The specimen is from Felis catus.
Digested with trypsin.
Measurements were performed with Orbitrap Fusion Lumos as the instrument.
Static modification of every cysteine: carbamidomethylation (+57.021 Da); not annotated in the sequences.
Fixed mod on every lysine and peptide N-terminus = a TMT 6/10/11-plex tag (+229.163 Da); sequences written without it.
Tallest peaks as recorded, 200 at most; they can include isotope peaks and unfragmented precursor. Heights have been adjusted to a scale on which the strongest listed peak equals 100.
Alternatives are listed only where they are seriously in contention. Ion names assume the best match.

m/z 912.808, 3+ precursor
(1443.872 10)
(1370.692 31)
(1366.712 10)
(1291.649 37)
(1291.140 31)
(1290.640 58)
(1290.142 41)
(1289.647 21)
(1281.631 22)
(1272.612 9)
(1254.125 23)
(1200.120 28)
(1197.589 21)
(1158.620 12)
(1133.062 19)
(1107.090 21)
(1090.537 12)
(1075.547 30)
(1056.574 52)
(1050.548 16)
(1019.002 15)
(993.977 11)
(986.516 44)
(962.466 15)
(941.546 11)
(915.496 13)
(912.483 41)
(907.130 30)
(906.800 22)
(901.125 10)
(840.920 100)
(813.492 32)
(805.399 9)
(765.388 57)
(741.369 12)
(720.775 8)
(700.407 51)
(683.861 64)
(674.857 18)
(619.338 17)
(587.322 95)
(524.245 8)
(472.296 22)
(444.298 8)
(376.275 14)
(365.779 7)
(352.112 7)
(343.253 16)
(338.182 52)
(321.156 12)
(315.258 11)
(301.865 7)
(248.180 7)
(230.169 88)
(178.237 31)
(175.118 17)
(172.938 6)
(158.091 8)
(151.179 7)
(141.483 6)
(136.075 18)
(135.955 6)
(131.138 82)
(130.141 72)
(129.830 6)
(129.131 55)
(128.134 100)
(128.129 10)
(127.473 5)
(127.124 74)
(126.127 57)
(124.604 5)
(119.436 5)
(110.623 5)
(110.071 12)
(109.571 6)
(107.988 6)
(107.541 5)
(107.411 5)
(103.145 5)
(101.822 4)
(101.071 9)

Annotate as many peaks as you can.
- 175.118: y1 +R
- 338.182: y2 +Y
- 524.245: y4 +GE
- 765.388: y6 +QL
- 619.338: y8(2+) +KD
- 1366.712: y9 +E
- 683.861: y9(2+)
- 741.369: y10(2+) +D
- 805.399: y11(2+) +Q
- 840.920: y12(2+) +A
- 962.466: y14(2+) +QD
- 1019.002: y15(2+) +L
- 1075.547: y16(2+) +L
- 1133.062: y17(2+) +D
- 1197.589: y18(2+) +E
- 343.253: b1 +L
- 472.296: b2 +E
- 587.322: b3 +D
- 700.407: b4 +L
- 813.492: b5 +L
- 941.546: b6 +Q
- 1056.574: b7 +D
- 1370.692: b10 +AQD
- 986.516: b13(2+) +EKD
- 1050.548: b14(2+) +Q
- 1107.090: b15(2+) +L
- 1200.120: b17(2+) +GE
- 158.091: y1-17
- 321.156: y2-17
- 674.857: y9-18(2+)
- 315.258: a1
- 444.298: a2
- 906.800: precursor-18(3+)
- 101.071: Imm-Q
- 136.075: Imm-Y
- 230.169: cleaved tag
- 126.127: tag reporter
- 127.124: tag reporter
- 128.129: tag reporter
- 128.134: tag reporter
- 129.131: tag reporter
- 130.141: tag reporter
- 131.138: tag reporter
- 907.130: precursor-18(3+) M+1

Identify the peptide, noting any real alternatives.
LEDLLQDAQDEKDQLGEYR
Est. probability: 0.99
Competing matches: n/a

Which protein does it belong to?
Plectin (PYGM, A0ABI7VTX6), residues 1146 to 1164.

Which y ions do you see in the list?
y1, y2, y4, y6, y8, y9, y10, y11, y12, y14, y15, y16, y17 and y18.

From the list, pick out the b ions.
b1, b2, b3, b4, b5, b6, b7, b10, b13, b14, b15 and b17.

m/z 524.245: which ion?
The ion at m/z 524.245 is y4, corresponding to the last 4 residues (GEYR), charge 1+.